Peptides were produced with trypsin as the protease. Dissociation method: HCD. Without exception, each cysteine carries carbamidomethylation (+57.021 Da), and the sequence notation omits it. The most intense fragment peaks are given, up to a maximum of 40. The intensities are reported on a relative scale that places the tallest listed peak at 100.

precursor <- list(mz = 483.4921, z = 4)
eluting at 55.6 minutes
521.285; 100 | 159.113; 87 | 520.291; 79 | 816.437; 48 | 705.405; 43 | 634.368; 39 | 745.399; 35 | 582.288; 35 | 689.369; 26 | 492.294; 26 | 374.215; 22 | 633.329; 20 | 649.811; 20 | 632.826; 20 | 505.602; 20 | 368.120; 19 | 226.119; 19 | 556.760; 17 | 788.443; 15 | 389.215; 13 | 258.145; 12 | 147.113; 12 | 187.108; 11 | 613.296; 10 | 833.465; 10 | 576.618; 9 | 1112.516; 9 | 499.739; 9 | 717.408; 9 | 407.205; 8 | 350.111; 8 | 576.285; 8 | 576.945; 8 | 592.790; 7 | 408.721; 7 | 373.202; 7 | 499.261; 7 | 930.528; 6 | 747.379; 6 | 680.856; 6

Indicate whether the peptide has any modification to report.
No.

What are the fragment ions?
147.113 is y1, 389.215 is y3, 747.379 is y6, 632.826 is y10 2+, 689.369 is y11 2+, 505.602 is y12 3+, 582.288 is y14 3+, 187.108 is b2, 592.790 is b10 2+, 649.811 is b11 2+, 258.145 is y2-NH3, 680.856 is y11-NH3 2+, 159.113 is a2, 368.120 is int(DDH), 633.329 is y10 2+ isotope

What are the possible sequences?
SVDDHIVRFDNLMNQK
Match confidence: 99%
Alternatives: -